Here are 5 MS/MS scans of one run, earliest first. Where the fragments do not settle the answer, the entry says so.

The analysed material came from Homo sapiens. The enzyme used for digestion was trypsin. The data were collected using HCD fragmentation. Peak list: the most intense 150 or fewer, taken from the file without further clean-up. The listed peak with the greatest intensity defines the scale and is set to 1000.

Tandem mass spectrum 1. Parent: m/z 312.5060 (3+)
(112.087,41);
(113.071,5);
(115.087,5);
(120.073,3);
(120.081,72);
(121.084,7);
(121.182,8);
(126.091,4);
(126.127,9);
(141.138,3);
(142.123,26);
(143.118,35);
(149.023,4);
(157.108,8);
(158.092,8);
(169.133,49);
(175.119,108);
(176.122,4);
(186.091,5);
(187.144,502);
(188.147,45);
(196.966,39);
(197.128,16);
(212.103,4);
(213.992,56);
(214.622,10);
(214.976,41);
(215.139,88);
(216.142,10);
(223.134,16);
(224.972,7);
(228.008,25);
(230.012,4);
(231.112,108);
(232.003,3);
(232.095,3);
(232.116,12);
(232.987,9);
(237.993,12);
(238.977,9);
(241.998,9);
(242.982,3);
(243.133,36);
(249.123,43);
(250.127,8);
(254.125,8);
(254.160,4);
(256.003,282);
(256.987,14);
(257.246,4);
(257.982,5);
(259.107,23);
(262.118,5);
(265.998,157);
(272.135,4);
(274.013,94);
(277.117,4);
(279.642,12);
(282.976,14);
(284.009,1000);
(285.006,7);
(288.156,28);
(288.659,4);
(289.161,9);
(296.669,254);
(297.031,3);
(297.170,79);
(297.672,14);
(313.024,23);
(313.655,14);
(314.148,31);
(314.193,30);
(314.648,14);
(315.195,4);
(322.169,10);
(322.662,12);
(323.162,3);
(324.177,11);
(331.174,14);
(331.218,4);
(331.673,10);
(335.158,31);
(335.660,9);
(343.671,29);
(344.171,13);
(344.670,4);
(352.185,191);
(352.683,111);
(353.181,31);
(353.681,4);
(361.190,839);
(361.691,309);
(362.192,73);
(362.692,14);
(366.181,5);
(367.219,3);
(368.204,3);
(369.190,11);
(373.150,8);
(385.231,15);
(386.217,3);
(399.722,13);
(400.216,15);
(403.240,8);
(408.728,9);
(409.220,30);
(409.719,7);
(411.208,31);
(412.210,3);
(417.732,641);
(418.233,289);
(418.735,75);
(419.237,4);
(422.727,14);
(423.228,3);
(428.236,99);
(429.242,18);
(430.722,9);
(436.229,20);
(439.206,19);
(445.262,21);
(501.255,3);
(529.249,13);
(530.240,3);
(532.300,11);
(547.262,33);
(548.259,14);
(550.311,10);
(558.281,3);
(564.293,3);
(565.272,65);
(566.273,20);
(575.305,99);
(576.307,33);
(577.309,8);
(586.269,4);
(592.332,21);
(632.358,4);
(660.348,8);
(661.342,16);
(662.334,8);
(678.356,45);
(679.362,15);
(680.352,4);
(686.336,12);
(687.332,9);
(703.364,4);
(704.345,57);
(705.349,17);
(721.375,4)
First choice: TLEFNRR - 99%
Explained intensity: 62%
Fragment annotation:
R-NH3 immonium	112.087
F immonium	120.081
F immonium isotope	121.084
y1-H2O	157.108
y1-NH3	158.092
y1	175.119
y1 isotope	176.122
a2	187.144
a2 isotope	188.147
b2-H2O	197.128
y3-NH3++	214.622
b2	215.139
b2 isotope	216.142
y3++	223.134
LE internal	243.133
EF-CO internal	249.123
EF-CO internal isotope	250.127
EF-H2O internal	259.107
FN internal	262.118
EF internal	277.117
y4-NH3++	288.156
y4-NH3++ isotope	288.659
y4++	296.669
y4++ isotope	297.170
y4++ 2nd isotope	297.672
y2-NH3	314.193
y2-NH3 isotope	315.195
y2	331.218
y5-H2O++	352.185
y5-H2O++ isotope	352.683
y5-H2O++ 2nd isotope	353.181
y5-H2O++ 3rd isotope	353.681
y5++	361.190
y5++ isotope	361.691
y5++ 2nd isotope	362.192
y5++ 3rd isotope	362.692
y6-H2O++	408.728
y6-NH3++	409.220
y6-NH3++ isotope	409.719
y6++	417.732
y6++ isotope	418.233
y6++ 2nd isotope	418.735
y6++ 3rd isotope	419.237
y3-NH3	428.236
y3-NH3 isotope	429.242
y3	445.262
EFNR internal	547.262
y4-NH3	575.305
y4-NH3 isotope	576.307
y4-NH3 2nd isotope	577.309
y4	592.332
y5-H2O	703.364
y5-NH3	704.345
y5-NH3 isotope	705.349
y5	721.375

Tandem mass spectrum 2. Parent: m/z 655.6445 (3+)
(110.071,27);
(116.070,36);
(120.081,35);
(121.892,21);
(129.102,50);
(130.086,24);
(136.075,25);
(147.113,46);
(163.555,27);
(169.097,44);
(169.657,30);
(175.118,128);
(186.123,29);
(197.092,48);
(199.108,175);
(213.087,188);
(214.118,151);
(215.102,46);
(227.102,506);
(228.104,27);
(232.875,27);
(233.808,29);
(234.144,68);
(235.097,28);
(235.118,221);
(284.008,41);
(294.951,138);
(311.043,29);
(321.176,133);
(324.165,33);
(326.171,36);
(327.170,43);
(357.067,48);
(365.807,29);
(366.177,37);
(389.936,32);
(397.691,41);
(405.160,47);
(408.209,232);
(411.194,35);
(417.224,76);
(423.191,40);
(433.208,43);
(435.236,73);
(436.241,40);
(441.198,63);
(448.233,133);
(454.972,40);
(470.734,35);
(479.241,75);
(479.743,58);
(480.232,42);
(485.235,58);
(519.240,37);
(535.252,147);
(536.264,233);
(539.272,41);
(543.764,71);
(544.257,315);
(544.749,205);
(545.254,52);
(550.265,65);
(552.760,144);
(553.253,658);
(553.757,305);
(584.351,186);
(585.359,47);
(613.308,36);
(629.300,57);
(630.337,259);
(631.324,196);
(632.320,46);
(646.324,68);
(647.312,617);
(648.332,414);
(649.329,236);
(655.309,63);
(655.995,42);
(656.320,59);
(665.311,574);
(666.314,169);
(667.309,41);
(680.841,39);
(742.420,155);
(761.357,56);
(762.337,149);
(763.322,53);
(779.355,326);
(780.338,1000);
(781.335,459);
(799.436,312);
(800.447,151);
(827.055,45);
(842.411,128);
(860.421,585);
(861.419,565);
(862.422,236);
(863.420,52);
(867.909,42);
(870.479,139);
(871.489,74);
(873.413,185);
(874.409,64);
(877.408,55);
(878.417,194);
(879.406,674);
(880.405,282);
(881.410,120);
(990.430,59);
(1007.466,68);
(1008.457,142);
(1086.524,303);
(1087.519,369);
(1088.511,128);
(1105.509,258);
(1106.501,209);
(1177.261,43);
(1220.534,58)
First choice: VNPHSLPDPEVN(deam)EQSSSK - 99%
Explained intensity: 72%
Fragment annotation:
H immonium	110.071
y1-H2O	129.102
y1-NH3	130.086
y1	147.113
a2	186.123
b2-NH3	197.092
PE-CO internal	199.108
PD internal	213.087
b2	214.118
VN(deam) internal	215.102
PE internal	227.102
PE internal isotope	228.104
y2	234.144
PH internal	235.118
y3	321.176
LPD internal	326.171
y4	408.209
PHSL internal	435.236
PHSL internal isotope	436.241
DPEV internal	441.198
b4	448.233
b9-NH3++	470.734
b9++	479.241
b9++ isotope	479.743
y5-NH3	519.240
b5	535.252
y5	536.264
b10++	543.764
y10-H2O++	544.257
y10-NH3++	544.749
y10-NH3++ isotope	545.254
y10++	553.253
y10++ isotope	553.757
b6-H2O	630.337
b6-NH3	631.324
PHSLPD internal	647.312
y6	665.311
y6 isotope	666.314
y7-H2O	762.337
y7-NH3	763.322
b14++	779.355
y7	780.338
y7 isotope	781.335
b8-H2O	842.411
b8	860.421
b8 isotope	861.419
b8 2nd isotope	862.422
b8 3rd isotope	863.420
y16-NH3++	867.909
y8	879.406
y8 isotope	880.405
y8 2nd isotope	881.410
y9-H2O	990.430
y9	1008.457
b10	1086.524
b10 isotope	1087.519
y10	1105.509
y11	1220.534

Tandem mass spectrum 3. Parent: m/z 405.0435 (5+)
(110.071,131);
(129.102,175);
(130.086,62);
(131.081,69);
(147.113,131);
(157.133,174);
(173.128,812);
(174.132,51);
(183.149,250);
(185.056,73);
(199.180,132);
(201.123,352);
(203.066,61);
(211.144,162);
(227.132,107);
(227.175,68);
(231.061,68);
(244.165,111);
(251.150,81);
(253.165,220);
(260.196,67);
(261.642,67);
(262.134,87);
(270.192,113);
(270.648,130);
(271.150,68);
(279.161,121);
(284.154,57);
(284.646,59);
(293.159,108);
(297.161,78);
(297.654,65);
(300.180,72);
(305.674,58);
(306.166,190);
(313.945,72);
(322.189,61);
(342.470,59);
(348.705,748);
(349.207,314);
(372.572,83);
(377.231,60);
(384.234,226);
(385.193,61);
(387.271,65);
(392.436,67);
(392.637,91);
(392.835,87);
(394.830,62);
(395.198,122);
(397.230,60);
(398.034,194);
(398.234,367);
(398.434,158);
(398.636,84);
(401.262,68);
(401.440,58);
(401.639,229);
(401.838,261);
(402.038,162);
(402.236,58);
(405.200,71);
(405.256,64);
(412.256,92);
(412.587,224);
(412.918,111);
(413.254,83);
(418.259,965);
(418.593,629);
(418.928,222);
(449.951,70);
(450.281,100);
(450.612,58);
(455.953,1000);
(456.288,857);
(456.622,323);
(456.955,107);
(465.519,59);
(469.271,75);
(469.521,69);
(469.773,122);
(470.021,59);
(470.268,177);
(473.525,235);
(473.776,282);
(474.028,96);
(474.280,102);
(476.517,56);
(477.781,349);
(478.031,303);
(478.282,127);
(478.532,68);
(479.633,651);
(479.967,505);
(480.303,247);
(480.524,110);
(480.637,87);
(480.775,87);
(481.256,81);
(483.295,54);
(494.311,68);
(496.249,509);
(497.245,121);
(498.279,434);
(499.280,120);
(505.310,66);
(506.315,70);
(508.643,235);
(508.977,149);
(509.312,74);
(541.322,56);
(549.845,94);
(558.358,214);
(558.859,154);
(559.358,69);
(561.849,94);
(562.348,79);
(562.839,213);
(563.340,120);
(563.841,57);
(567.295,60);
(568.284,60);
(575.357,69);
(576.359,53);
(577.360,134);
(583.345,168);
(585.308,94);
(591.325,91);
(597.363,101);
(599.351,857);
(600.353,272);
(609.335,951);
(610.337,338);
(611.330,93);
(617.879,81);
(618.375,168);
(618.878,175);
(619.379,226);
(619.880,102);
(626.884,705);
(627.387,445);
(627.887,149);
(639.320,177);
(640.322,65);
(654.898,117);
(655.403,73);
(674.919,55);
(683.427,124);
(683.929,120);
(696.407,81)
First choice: IRNNSAIHIRVFRVTPK - 99%
Explained intensity: 47%
Fragment annotation:
H immonium	110.071
y1-H2O	129.102
y1-NH3	130.086
y1	147.113
y2	244.165
b2-NH3	253.165
b2	270.192
b5-H2O++	284.154
b5-NH3++	284.646
b5++	293.159
AIH internal	322.189
y9+++	372.572
b3	384.234
RNN internal	385.193
precursor-H2O^5	401.440
precursor-NH3^5	401.639
precursor-NH3^5 isotope	401.838
precursor-NH3^5 2nd isotope	402.038
precursor-NH3^5 3rd isotope	402.236
y10+++	418.259
y10+++ isotope	418.593
y10+++ 2nd isotope	418.928
y11+++	455.953
y11+++ isotope	456.288
y11+++ 2nd isotope	456.622
y11+++ 3rd isotope	456.955
y12+++	479.633
y12+++ isotope	479.967
y12+++ 2nd isotope	480.303
y12+++ 3rd isotope	480.637
b4-NH3	481.256
b4	498.279
b4 isotope	499.280
HIRV internal	506.315
y13+++	508.643
y13+++ isotope	508.977
y13+++ 2nd isotope	509.312
y9-NH3++	549.845
y9++	558.358
y9++ isotope	558.859
y9++ 2nd isotope	559.358
b5-H2O	567.295
b5-NH3	568.284
b5	585.308
y10-H2O++	617.879
y10-NH3++	618.375
y10-NH3++ isotope	618.878
y10-NH3++ 2nd isotope	619.379
y10-NH3++ 3rd isotope	619.880
y10++	626.884
y10++ isotope	627.387
y10++ 2nd isotope	627.887
b6-NH3	639.320
b6-NH3 isotope	640.322
y11-NH3++	674.919
y11++	683.427
y11++ isotope	683.929

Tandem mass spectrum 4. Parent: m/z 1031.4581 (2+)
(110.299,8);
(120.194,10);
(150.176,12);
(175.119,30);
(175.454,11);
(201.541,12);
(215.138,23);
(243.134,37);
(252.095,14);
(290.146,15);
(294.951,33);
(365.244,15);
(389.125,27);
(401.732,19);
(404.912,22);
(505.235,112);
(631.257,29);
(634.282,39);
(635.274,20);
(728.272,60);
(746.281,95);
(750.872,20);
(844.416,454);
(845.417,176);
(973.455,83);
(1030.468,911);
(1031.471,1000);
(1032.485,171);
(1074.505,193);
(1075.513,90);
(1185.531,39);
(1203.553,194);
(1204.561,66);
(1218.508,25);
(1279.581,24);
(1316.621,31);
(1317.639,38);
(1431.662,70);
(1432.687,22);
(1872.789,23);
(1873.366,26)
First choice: IEDSGEN(deam)LETEPLESQDR - 99%
Explained intensity: 43%
Fragment annotation:
y1	175.119
a2	215.138
b2	243.134
y2	290.146
y4	505.235
b6	631.257
y5	634.282
b7-H2O	728.272
b7	746.281
y7	844.416
y7 isotope	845.417
y8	973.455
y9	1074.505
y9 isotope	1075.513
y10-H2O	1185.531
y10	1203.553
y10 isotope	1204.561
b11	1218.508
y11	1316.621
y12	1431.662

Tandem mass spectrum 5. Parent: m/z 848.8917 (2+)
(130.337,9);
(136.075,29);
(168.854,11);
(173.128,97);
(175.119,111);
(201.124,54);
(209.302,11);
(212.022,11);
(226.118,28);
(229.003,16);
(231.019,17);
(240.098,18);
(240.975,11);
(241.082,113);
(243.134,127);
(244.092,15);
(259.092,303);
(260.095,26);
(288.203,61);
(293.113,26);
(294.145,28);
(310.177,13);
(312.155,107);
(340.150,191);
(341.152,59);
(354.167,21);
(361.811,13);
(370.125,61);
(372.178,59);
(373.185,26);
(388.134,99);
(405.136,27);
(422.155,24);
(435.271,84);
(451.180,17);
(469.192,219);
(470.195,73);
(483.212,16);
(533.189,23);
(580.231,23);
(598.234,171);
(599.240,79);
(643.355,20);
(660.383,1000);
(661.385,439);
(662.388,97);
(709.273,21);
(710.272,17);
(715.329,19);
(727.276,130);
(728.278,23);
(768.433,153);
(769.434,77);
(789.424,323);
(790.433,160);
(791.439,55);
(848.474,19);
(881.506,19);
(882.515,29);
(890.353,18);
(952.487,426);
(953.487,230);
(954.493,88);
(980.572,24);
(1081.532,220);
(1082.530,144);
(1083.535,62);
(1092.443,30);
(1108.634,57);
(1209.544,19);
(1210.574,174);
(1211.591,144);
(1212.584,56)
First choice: QDLEEEYEPQFLR with an M+1 precursor - 80% or Q(deam)DLEEEYEPQFLR - 10%
Fragment annotation (best match):
Y immonium	136.075
y1	175.119
PQ internal	226.118
EE-H2O internal	241.082
LE internal	243.134
b2	244.092
EE internal	259.092
EE internal isotope	260.095
y2	288.203
EY internal	293.113
b3-NH3	340.150
b3-NH3 isotope	341.152
LEE-H2O internal	354.167
EEE-H2O internal	370.125
LEE internal	372.178
PQF internal	373.185
EEE internal	388.134
EEY internal	422.155
y3	435.271
b4-NH3	469.192
b4-NH3 isotope	470.195
b5-NH3	598.234
b5-NH3 isotope	599.240
y5-NH3	643.355
y5	660.383
y5 isotope	661.385
y5 2nd isotope	662.388
b6-NH3	727.276
b6-NH3 isotope	728.278
y6	789.424
y6 isotope	790.433
y6 2nd isotope	791.439
y7	952.487
y7 isotope	953.487
y7 2nd isotope	954.493
y8	1081.532
y8 isotope	1082.530
y8 2nd isotope	1083.535
y9	1210.574